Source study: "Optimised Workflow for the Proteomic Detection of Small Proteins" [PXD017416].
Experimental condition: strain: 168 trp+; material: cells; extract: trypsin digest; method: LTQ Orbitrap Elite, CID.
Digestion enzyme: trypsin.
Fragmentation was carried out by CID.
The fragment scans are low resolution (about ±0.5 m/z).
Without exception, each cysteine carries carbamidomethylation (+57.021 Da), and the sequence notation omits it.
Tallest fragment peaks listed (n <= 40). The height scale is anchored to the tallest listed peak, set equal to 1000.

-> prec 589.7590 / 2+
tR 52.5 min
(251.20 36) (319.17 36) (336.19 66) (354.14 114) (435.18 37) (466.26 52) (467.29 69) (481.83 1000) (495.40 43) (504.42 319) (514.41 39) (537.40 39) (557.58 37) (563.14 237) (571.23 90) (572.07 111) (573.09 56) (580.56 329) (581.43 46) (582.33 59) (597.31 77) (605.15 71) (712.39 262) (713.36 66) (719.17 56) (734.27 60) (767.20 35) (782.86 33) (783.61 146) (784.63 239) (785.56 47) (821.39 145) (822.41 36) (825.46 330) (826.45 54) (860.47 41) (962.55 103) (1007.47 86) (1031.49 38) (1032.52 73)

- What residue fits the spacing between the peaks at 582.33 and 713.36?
  The two peaks differ by 131.03; this matches methionine (M), residue mass 131.04.

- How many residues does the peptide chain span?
  Length: 10 residues.

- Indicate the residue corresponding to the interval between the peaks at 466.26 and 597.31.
  Measured gap 131.05 versus residue mass 131.04: a match to methionine (M).

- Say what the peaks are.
  319.17 y3 +GDK, 466.26 y4 +F, 597.31 y5 +M, 712.39 y6 +D, 825.46 y7 +L, 962.55 y8 +H, 481.83 y8++, 354.14 b3 +SEH, 467.29 b4 +L, 582.33 b5 +D, 713.36 b6 +M, 860.47 b7 +F, 1032.52 b9 +GD, 336.19 b3-H2O, 580.56 parent-H2O++, 826.45 y7 isotope

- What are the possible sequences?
  SEHLDMFGDK [99%]

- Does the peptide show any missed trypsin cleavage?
  None were missed.

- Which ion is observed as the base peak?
  m/z 481.83 is assigned as y8++, that is, the last 8 residues (HLDMFGDK), charge 2+.